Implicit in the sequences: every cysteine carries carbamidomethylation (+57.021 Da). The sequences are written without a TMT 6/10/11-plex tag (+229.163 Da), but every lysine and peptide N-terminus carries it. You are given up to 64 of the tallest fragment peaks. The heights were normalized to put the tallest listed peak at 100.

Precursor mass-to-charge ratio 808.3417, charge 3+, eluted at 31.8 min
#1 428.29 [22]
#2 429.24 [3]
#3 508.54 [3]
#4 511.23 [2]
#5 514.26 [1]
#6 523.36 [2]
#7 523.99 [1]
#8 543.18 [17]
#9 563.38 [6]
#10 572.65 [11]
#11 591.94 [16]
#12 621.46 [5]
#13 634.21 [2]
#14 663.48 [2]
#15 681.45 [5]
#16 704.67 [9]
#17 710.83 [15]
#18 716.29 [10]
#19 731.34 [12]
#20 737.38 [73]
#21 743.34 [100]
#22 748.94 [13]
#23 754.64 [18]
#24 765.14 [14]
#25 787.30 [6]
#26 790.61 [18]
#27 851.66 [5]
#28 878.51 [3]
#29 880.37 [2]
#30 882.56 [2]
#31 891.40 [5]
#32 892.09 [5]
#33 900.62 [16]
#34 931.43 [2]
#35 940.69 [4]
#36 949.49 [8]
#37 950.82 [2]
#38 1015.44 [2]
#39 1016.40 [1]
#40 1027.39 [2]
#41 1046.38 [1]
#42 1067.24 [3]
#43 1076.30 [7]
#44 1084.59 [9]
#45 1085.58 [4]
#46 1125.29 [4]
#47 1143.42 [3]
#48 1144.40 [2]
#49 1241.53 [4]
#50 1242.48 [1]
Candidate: AM[+15.9949]VSPFHS[+79.9663]PPS[+79.9663]TPSS[+79.9663]PGVR, probability 40%; AM[+15.9949]VSPFHS[+79.9663]PPST[+79.9663]PSS[+79.9663]PGVR, probability 35%; AM[+15.9949]VSPFHS[+79.9663]PPS[+79.9663]T[+79.9663]PSSPGVR, probability 10%; AM[+15.9949]VSPFHS[+79.9663]PPS[+79.9663]TPS[+79.9663]SPGVR, probability 5%
The peaks do not settle the modification site.
Explained peaks (first sequence): 428.29 y4 | 880.37 y8 | 1241.53 y11 | 621.46 y11^2 | 704.67 y12^2 | 634.21 b4 | 731.34 b5 | 878.51 b6 | 1015.44 b7 | 508.54 b7^2 | 1125.29 b18^2 | 681.45 y7-H3PO4 | 1046.38 y10-H3PO4 | 1143.42 y11-H3PO4 | 1084.59 b8-H3PO4 | 543.18 b8-H3PO4^2 | 1076.30 b18-H3PO4^2 | 572.65 y10^2 or y11-H3PO4^2 | 429.24 y4 iso1 | 1016.40 b7 iso1 | 1085.58 b8-H3PO4 iso1 | 1242.48 y11 iso1

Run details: The sample was taken from Homo sapiens. The digest was prepared with trypsin. Instrument of acquisition: Orbitrap Fusion Lumos. Fragments were measured at unit resolution, so match them within 0.5 m/z.